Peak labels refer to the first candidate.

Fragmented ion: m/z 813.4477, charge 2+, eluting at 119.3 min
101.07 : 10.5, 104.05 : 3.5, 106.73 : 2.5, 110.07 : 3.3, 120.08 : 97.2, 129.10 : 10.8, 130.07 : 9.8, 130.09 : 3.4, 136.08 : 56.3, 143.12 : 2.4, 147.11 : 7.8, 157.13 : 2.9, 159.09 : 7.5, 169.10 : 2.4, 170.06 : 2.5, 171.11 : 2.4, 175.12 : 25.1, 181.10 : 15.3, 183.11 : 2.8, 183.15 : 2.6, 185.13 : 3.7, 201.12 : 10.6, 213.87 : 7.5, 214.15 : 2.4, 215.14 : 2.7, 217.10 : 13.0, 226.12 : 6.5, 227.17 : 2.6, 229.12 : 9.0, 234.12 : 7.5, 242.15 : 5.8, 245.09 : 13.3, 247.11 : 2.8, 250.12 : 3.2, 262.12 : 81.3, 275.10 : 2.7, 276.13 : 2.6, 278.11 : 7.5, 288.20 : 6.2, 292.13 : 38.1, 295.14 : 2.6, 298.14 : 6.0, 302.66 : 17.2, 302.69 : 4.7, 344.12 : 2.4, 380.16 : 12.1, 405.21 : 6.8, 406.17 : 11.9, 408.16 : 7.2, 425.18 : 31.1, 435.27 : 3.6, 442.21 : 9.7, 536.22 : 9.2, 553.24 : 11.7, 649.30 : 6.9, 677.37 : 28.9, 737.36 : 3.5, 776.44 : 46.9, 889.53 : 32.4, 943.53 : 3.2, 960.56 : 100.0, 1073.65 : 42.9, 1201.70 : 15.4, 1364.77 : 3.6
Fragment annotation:
  175.12 y1
  288.20 y2
  435.27 y3
  677.37 y5
  776.44 y6
  889.53 y7
  960.56 y8
  1073.65 y9
  1201.70 y10
  1364.77 y11
  262.12 b2
  425.18 b3
  553.24 b4
  737.36 b6
  943.53 y8-NH3
  245.09 b2-NH3
  408.16 b3-NH3
  536.22 b4-NH3
  649.30 b5-NH3
  234.12 a2
  157.13 int IA-CO
  185.13 int IA
  214.15 int QI-CO
  242.15 int QI
  250.12 int NY-CO
  276.13 int QF
  278.11 int NY
  292.13 int YQ
  405.21 int YQI
  406.17 int NYQ
  101.07 imm(Q)
  120.08 imm(F)
  136.08 imm(Y)
Sequence: FNYQIAIVNQFLR
Match confidence: confident
Other possibilities: none
Mods: none | Elemental formula: C77H116N20O19 | Theoretical neutral mass: 1624.8726 Da | Cleavages seen: 10 of 12 | Order taken from the database: F1-N2, N9-Q10

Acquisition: Methodological study of metaproteomics on mouse faeces, assessing sample preparation (with or without low speed centrifugation to remove debris) and data analysis strategies such as metagenome-derived versus single-organism databases and one- versus two-step searches. Metaproteome results are compared with metagenome taxonomy and function. Conditions of this sample: organism: mouse gut metagenome; material: faeces. Proteolytic enzyme: trypsin. MS2 spectra: HCD, acquired on Q Exactive HF.